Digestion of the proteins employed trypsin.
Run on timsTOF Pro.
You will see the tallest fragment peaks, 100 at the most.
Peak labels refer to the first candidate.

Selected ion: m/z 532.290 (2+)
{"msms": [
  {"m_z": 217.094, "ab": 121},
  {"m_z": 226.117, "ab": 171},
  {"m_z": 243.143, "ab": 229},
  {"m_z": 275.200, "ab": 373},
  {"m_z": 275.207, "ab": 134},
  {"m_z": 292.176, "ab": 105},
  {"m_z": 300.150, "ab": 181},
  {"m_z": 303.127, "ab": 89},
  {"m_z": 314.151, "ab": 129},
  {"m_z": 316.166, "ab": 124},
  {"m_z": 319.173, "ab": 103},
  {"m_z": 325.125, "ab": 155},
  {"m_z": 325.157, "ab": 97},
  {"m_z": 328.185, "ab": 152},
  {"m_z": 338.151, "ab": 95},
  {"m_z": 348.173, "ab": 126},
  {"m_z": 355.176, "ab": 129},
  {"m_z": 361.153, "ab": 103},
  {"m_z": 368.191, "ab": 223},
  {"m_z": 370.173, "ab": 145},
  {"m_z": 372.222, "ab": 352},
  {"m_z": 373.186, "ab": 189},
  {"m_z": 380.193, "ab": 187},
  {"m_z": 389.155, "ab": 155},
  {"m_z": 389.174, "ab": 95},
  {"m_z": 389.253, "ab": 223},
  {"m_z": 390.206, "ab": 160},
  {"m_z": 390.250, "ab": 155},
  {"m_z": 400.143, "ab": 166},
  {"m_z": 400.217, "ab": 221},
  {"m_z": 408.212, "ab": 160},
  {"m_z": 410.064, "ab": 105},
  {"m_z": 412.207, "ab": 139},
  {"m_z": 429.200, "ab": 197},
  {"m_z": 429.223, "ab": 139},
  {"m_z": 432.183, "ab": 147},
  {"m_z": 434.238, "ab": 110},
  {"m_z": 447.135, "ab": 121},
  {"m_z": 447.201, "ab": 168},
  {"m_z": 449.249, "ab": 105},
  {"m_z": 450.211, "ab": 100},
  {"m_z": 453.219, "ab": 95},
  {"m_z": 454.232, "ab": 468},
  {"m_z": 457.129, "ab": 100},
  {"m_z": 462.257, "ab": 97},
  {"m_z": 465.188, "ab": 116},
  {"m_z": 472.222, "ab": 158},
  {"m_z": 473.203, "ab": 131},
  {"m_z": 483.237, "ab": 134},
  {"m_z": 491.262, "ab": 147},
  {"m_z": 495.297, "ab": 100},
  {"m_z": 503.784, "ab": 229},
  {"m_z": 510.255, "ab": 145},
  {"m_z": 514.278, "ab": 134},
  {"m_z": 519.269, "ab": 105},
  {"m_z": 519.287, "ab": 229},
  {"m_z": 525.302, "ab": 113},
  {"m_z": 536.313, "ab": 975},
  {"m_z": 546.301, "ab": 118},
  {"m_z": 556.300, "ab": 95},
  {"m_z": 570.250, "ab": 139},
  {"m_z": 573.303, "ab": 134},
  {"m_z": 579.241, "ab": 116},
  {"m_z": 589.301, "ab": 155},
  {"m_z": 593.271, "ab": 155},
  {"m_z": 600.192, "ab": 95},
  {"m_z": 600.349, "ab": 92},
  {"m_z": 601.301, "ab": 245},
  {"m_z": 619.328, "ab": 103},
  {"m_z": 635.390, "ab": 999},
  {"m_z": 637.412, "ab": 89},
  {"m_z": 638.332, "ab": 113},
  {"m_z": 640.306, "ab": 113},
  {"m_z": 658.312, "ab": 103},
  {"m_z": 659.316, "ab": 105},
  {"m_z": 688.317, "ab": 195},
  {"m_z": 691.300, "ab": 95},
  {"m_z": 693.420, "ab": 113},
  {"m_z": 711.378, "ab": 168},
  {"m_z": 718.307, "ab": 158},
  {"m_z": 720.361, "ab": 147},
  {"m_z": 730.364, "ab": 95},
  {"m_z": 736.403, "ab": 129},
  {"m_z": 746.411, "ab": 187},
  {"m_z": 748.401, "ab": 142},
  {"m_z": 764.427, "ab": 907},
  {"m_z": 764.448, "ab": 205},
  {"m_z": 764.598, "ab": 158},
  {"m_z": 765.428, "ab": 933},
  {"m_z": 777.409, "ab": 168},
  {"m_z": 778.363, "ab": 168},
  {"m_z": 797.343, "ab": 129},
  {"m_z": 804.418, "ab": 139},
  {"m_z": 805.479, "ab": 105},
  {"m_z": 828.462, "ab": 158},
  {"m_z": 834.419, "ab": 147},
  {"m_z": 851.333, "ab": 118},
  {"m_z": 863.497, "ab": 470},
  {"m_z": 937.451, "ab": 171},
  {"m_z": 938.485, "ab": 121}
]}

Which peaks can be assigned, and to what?
275.207 [y2]; 389.253 [y3]; 536.313 [y4]; 635.390 [y5]; 764.427 [y6]; 863.497 [y7]; 300.150 [b3]; 429.200 [b4]; 372.222 [y3-NH3]; 519.287 [y4-NH3]; 746.411 [y6-H2O]; 510.255 [b5-H2O]; 328.185 [int VEV]

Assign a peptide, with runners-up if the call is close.
EAVEVFNKK, 99%

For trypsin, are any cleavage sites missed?
After K8; 1 in total.

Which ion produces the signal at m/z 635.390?
m/z: 635.390 | Ion: y5 | Description: the last 5 residues (VFNKK), charge 1+